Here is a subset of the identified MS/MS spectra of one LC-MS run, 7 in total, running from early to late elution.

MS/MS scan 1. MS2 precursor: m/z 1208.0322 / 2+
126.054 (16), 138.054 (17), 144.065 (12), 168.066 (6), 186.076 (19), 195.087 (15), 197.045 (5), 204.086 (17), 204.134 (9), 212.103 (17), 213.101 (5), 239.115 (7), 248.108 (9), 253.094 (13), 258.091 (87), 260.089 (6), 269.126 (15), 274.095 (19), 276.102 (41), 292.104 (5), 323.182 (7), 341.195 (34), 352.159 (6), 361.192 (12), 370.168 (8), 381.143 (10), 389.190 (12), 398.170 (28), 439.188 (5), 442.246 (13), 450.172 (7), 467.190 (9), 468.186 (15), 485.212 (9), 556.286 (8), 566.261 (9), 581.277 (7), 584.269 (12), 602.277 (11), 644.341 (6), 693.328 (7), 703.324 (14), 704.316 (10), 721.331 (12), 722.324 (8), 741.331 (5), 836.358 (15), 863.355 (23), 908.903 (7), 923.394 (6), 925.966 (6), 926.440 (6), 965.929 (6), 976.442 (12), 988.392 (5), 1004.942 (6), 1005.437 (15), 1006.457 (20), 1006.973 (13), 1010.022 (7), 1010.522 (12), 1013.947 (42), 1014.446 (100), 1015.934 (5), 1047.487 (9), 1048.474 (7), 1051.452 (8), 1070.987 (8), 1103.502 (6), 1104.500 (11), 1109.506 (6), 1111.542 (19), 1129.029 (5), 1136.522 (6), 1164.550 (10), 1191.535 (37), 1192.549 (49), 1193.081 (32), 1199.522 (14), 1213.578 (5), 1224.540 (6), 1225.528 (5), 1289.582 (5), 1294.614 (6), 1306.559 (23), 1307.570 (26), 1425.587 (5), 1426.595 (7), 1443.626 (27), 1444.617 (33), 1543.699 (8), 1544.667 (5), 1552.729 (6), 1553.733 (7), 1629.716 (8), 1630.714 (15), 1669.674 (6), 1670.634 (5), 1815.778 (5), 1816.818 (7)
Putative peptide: GSMIPNGESVHDSGAIC(cam)TC(cam)THGK (prob. 99%)
Share of listed intensity explained: 51%
Fragment annotation: 204.134 (y(2)), 248.108 (a(3)), 258.091 (b(3)-H2O), 260.089 (internal-DSG), 269.126 (internal-PNG), 276.102 (b(3)), 341.195 (y(3)), 361.192 (a(4)), 389.190 (b(4)), 398.170 (internal-PNGE), 442.246 (y(4)), 584.269 (y(5)-H2O), 602.277 (y(5)), 703.324 (y(6)), 722.324 (y(13)²⁺), 863.355 (y(7)), 976.442 (y(8)), 1004.942 (y(19)-H2O²⁺), 1005.437 (y(19)-NH3²⁺), 1013.947 (y(19)²⁺), 1047.487 (y(9)), 1104.500 (y(10)), 1109.506 (b(11)), 1191.535 (y(11)), 1192.549 (y(11) isotope), 1199.522 (prec-NH3²⁺), 1224.540 (b(12)), 1306.559 (y(12)), 1307.570 (y(12) isotope), 1425.587 (y(13)-H2O), 1426.595 (y(13)-NH3), 1443.626 (y(13)), 1444.617 (y(13) isotope), 1552.729 (b(16)), 1553.733 (b(16) isotope), 1629.716 (y(15)), 1630.714 (y(15) isotope), 1815.778 (y(17))

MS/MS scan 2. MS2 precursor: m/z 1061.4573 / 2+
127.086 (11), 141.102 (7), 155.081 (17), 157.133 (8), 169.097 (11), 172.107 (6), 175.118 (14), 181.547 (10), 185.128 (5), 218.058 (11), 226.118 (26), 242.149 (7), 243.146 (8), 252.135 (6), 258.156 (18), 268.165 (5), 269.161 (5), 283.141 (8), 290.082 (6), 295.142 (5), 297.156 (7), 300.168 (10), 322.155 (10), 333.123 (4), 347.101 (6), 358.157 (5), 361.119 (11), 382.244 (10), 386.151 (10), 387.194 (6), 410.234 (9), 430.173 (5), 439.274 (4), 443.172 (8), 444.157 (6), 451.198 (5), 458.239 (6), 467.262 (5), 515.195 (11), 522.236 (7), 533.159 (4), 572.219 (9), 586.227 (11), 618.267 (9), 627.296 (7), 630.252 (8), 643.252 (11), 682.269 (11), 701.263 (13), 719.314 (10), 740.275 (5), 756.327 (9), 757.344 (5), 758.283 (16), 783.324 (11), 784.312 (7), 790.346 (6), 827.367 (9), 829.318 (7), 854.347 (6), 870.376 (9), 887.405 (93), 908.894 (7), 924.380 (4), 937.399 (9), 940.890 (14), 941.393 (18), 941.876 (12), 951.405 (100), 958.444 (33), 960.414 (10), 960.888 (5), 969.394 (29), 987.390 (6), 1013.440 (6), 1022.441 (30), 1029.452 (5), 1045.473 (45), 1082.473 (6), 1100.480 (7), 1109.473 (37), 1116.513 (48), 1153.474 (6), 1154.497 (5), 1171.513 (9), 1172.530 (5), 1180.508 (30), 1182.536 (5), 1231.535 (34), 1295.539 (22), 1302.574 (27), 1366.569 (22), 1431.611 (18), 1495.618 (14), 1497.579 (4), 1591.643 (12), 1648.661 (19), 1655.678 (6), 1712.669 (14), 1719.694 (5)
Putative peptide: ALGPAGC(cam)EADASAPATC(cam)AEM(ox)R (prob. 99%)
Share of listed intensity explained: 76%
Fragment annotation: 157.133 (a(2)), 175.118 (y(1)), 185.128 (b(2)), 226.118 (internal-GPA), 242.149 (b(3)), 258.156 (y(2)-CH4SO), 268.165 (internal-LGP), 283.141 (internal-GPAG), 322.155 (y(2)), 333.123 (internal-ATC(cam)), 347.101 (internal-GC(cam)E), 361.119 (internal-C(cam)EA), 382.244 (a(5)), 386.151 (internal-PAGC(cam)), 410.234 (b(5)), 430.173 (internal-PATC(cam)), 451.198 (y(3)), 458.239 (y(4)-CH4SO), 467.262 (b(6)), 515.195 (internal-PAGC(cam)E), 522.236 (y(4)), 586.227 (internal-PAGC(cam)EA), 618.267 (y(5)-CH4SO), 627.296 (b(7)), 630.252 (internal-PATC(cam)AE), 682.269 (y(5)), 719.314 (y(6)-CH4SO), 756.327 (b(8)), 783.324 (y(6)), 827.367 (b(9)), 854.347 (y(7)), 887.405 (y(8)-CH4SO), 924.380 (b(10)-H2O), 937.399 (y(19)-CH4SO²⁺), 940.890 (y(18)²⁺), 941.393 (y(18)²⁺ isotope), 951.405 (y(8)), 958.444 (y(9)-CH4SO), 960.888 (y(19)-NH3²⁺), 969.394 (y(19)²⁺), 1013.440 (b(11)), 1022.441 (y(9)), 1029.452 (prec-CH4SO²⁺), 1045.473 (y(10)-CH4SO), 1082.473 (b(12)-H2O), 1100.480 (b(12)), 1109.473 (y(10)), 1116.513 (y(11)-CH4SO), 1153.474 (b(13)-H2O), 1171.513 (b(13)), 1180.508 (y(11)), 1231.535 (y(12)-CH4SO), 1295.539 (y(12)), 1302.574 (y(13)-CH4SO), 1366.569 (y(13)), 1431.611 (y(14)-CH4SO), 1495.618 (y(14)), 1591.643 (y(15)-CH4SO), 1655.678 (y(15)), 1712.669 (y(16))

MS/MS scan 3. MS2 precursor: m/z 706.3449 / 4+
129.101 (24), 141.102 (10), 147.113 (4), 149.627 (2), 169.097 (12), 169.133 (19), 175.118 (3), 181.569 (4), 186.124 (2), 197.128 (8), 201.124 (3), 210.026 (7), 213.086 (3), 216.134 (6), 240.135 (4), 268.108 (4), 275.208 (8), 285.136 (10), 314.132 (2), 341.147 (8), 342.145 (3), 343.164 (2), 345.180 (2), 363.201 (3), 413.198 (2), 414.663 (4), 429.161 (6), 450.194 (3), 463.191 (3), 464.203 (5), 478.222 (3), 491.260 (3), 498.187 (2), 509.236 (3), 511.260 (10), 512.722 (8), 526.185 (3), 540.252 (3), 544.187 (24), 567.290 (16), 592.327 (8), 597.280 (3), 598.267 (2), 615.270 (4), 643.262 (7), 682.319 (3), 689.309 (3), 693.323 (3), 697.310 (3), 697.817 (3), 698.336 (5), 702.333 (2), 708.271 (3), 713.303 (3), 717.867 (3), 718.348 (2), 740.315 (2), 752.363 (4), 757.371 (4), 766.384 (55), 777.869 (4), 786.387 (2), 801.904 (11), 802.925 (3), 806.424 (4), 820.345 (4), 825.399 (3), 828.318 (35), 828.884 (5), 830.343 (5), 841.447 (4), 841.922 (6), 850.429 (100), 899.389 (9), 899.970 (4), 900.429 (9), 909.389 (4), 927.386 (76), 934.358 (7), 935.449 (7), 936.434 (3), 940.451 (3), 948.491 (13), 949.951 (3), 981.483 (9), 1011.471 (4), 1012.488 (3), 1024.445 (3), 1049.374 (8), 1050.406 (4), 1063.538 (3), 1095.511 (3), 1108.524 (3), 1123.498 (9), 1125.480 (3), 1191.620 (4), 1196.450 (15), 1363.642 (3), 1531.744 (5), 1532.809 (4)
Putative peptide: FHPDTDDVPVPAPAGDQKEVDTSEKK (prob. 99%)
Share of listed intensity explained: 72%
Fragment annotation: 129.101 (y(1)-H2O), 141.102 (internal-PA-CO), 147.113 (y(1)), 169.097 (internal-PA), 169.133 (internal-VP-CO), 197.128 (internal-VP), 213.086 (internal-PD), 240.135 (internal-APA), 275.208 (y(2)), 285.136 (b(2)), 341.147 (internal-PAGD), 345.180 (y(6)-H2O²⁺), 414.663 (b(7)²⁺), 429.161 (internal-PDTD), 464.203 (b(8)²⁺), 509.236 (internal-PAPAGD), 511.260 (y(14)³⁺), 512.722 (b(9)²⁺), 544.187 (internal-PDTDD), 567.290 (y(16)³⁺), 592.327 (y(5)), 598.267 (b(5)), 643.262 (internal-PDTDDV), 713.303 (b(6)), 717.867 (y(13)²⁺), 757.371 (y(14)-H2O²⁺), 766.384 (y(14)²⁺), 801.904 (y(15)²⁺), 806.424 (y(7)), 828.318 (b(7)), 841.922 (y(16)-NH3²⁺), 850.429 (y(16)²⁺), 899.389 (a(8)), 899.970 (y(17)²⁺), 909.389 (b(8)-H2O), 927.386 (b(8)), 935.449 (b(18)-H2O²⁺), 948.491 (y(18)²⁺), 1024.445 (b(9)), 1095.511 (a(10)), 1123.498 (b(10)), 1191.620 (y(10)), 1531.744 (y(14))

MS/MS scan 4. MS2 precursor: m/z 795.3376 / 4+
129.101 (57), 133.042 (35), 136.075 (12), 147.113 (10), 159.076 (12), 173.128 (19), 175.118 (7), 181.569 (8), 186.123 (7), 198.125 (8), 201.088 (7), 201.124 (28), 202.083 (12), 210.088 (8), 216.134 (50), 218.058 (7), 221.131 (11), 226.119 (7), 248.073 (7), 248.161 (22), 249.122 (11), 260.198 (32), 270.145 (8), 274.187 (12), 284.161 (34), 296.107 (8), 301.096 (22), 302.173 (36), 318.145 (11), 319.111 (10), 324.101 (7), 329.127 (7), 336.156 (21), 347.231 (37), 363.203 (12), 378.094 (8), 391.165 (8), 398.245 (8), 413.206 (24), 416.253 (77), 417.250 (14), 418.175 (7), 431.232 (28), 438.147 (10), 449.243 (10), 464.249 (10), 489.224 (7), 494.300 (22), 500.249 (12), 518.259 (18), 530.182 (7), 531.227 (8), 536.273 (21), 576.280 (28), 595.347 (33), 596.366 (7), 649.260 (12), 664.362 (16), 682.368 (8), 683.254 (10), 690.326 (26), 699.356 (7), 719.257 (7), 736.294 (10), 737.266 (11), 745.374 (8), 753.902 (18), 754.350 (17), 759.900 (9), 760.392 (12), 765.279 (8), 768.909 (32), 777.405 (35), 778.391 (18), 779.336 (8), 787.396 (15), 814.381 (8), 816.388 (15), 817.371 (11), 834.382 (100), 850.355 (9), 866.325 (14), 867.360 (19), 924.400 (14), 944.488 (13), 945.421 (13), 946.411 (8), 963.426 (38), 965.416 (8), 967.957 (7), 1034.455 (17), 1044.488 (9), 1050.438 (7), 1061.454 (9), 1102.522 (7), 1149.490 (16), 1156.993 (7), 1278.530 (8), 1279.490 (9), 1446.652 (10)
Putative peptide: ASC(cam)YNSALGC(cam)C(cam)SDGKTPSLDAEGSNC(cam)PATK (prob. 99%)
Share of listed intensity explained: 42%
Fragment annotation: 129.101 (y(1)-H2O), 133.042 (Imm-C(cam)), 136.075 (Imm-Y), 147.113 (y(1)), 159.076 (b(2)), 248.161 (y(2)), 270.145 (internal-PAT), 301.096 (b(3)-H2O), 302.173 (y(3)-NH3), 319.111 (b(3)), 329.127 (internal-C(cam)PA), 378.094 (internal-GC(cam)C(cam)), 398.245 (y(4)-H2O), 413.206 (internal-PSLD), 416.253 (y(4)), 438.147 (internal-C(cam)YN), 576.280 (y(5)), 683.254 (b(6)), 690.326 (y(6)), 737.266 (b(7)-NH3), 834.382 (y(8)), 850.355 (b(8)-NH3), 867.360 (b(8)), 924.400 (b(9)), 945.421 (y(9)-H2O), 946.411 (y(9)-NH3), 963.426 (y(9)), 967.957 (y(19)²⁺), 1034.455 (y(10)), 1149.490 (y(11)), 1446.652 (y(14))

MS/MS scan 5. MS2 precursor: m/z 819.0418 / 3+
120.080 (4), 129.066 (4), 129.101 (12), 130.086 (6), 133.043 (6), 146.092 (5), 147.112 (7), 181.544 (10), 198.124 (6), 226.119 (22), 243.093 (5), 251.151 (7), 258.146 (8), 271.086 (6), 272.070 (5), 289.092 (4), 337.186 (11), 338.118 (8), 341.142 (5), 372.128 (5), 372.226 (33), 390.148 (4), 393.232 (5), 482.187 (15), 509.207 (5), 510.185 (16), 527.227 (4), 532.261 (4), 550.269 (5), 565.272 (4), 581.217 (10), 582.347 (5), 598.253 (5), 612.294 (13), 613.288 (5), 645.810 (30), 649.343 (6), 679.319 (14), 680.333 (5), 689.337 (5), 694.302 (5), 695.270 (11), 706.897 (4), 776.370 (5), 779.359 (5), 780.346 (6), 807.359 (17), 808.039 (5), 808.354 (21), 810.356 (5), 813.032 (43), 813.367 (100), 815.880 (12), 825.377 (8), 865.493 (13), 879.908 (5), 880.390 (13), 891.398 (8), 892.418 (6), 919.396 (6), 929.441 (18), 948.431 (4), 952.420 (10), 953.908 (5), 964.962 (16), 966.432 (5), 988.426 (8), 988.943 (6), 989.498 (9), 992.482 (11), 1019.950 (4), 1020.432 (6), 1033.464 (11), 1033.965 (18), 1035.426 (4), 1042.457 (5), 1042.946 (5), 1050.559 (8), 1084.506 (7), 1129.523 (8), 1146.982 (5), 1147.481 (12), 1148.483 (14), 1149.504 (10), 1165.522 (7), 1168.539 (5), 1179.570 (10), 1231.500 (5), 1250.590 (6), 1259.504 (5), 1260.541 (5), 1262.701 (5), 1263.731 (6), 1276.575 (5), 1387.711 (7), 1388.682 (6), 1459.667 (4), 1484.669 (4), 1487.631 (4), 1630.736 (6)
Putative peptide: QC(cam)THAGGLPQDWRGPDFC(cam)PQK (prob. 99%)
Share of listed intensity explained: 60%
Fragment annotation: 120.080 (Imm-F), 129.066 (internal-AG), 129.101 (y(1)-H2O), 130.086 (y(1)-NH3), 133.043 (Imm-C(cam)), 147.112 (y(1)), 198.124 (internal-PQ-CO), 226.119 (internal-PQ), 258.146 (y(2)-NH3), 271.086 (b(2)-H2O), 272.070 (b(2)-NH3), 289.092 (b(2)), 372.128 (b(3)-H2O), 372.226 (y(3)), 390.148 (b(3)), 510.185 (b(4)-NH3), 527.227 (internal-PQDW), 532.261 (y(4)), 581.217 (b(5)-NH3), 598.253 (b(5)), 645.810 (y(10)²⁺), 679.319 (y(5)), 694.302 (y(11)-H2O²⁺), 695.270 (b(7)-NH3), 807.359 (b(8)-H2O), 808.354 (b(8)-NH3), 813.032 (prec-H2O³⁺), 813.367 (prec-NH3³⁺), 815.880 (y(13)²⁺), 825.377 (b(8)), 879.908 (b(16)-H2O²⁺), 880.390 (b(16)-NH3²⁺), 891.398 (y(7)), 892.418 (y(15)-NH3²⁺), 929.441 (y(16)²⁺), 948.431 (y(8)), 953.908 (b(17)-NH3²⁺), 964.962 (y(17)²⁺), 1033.464 (b(10)-NH3), 1042.457 (b(18)²⁺), 1147.481 (b(11)-H2O), 1148.483 (b(11)-NH3), 1165.522 (b(11)), 1630.736 (y(13))

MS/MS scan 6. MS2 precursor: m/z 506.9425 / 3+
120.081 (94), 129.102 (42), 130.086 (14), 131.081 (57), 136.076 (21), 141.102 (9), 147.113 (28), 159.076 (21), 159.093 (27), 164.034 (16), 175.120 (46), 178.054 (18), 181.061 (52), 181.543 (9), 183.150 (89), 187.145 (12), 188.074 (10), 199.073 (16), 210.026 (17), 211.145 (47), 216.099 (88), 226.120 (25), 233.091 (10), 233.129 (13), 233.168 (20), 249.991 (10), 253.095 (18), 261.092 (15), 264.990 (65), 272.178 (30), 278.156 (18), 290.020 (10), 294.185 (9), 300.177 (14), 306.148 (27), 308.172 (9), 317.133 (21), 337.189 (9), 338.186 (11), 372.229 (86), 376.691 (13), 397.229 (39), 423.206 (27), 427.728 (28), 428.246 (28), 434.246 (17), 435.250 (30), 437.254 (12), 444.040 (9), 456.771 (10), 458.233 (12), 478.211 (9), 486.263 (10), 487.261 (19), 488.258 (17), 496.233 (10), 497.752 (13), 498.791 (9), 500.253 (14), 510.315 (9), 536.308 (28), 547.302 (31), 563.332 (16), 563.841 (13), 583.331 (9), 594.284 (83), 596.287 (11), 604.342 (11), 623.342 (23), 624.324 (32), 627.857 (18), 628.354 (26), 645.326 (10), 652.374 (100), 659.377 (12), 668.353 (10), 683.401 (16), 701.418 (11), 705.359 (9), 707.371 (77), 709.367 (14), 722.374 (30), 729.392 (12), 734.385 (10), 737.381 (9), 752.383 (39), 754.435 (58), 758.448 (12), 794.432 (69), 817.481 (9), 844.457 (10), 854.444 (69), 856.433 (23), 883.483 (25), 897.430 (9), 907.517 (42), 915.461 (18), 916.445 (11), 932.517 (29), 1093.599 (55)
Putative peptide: SQPIWIGLHDPQK (prob. 99%)
Share of listed intensity explained: 25%
Fragment annotation: 130.086 (y(1)-NH3), 147.113 (y(1)), 159.093 (Imm-W), 199.073 (b(2)-NH3), 216.099 (b(2)), 372.229 (y(3)), 435.250 (y(11)³⁺), 487.261 (y(4)), 547.302 (y(9)²⁺), 624.324 (y(5)), 652.374 (y(11)²⁺), 737.381 (y(6)), 794.432 (y(7)), 907.517 (y(8)), 1093.599 (y(9))

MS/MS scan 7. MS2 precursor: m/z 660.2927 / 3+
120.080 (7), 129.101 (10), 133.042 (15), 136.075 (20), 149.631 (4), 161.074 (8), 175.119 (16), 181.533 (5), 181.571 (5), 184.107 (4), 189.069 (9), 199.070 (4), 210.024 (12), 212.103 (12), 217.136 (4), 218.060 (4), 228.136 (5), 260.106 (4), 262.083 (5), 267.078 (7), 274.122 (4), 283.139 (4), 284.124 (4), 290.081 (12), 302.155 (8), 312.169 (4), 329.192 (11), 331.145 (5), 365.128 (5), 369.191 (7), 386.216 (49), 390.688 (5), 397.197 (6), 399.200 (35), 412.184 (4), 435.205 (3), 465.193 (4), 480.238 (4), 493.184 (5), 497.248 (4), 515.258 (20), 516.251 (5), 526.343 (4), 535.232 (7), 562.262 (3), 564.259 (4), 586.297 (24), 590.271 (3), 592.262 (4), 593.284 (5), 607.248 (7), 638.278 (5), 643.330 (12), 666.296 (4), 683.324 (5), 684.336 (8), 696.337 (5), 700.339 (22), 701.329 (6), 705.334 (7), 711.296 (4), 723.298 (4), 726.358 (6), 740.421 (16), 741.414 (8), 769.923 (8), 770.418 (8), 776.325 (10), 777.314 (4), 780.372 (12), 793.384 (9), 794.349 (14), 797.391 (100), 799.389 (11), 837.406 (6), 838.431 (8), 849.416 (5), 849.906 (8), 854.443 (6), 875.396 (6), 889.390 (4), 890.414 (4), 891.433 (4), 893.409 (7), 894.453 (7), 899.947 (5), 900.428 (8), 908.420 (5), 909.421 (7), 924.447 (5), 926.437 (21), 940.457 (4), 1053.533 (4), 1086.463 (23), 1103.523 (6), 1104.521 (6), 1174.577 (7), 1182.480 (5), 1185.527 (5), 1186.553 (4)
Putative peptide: GMLC(cam)GFGAVC(cam)EPNAEGPGR (prob. 99%)
Share of listed intensity explained: 58%
Fragment annotation: 120.080 (Imm-F), 133.042 (Imm-C(cam)), 161.074 (a(2)), 175.119 (y(1)), 184.107 (internal-PN-CO), 189.069 (b(2)), 212.103 (internal-PN), 218.060 (internal-C(cam)G), 228.136 (internal-GAV), 260.106 (internal-VC(cam)), 274.122 (internal-LC(cam)), 283.139 (internal-PNA), 284.124 (internal-EGP), 290.081 (internal-C(cam)E), 302.155 (b(3)), 312.169 (y(3)-NH3), 329.192 (y(3)), 331.145 (internal-LC(cam)G), 365.128 (internal-C(cam)GF), 369.191 (y(4)-NH3), 386.216 (y(4)), 390.688 (y(8)-NH3²⁺), 399.200 (y(8)²⁺), 412.184 (internal-EPNA), 497.248 (y(5)-H2O), 515.258 (y(5)), 535.232 (y(10)-NH3²⁺), 586.297 (y(6)), 700.339 (y(7)), 723.298 (b(7)), 776.325 (b(8)-H2O), 780.372 (y(8)-NH3), 797.391 (y(8)), 875.396 (b(9)-H2O), 893.409 (b(9)), 908.420 (y(9)-H2O), 909.421 (y(9)-NH3), 926.437 (y(9)), 1086.463 (y(10)), 1182.480 (b(11)), 1185.527 (y(11))

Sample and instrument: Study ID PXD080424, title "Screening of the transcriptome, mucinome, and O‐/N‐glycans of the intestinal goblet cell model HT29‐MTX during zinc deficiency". Organism of origin: Homo sapiens. Proteolysis was carried out with trypsin. Acquired on Orbitrap Eclipse with HCD.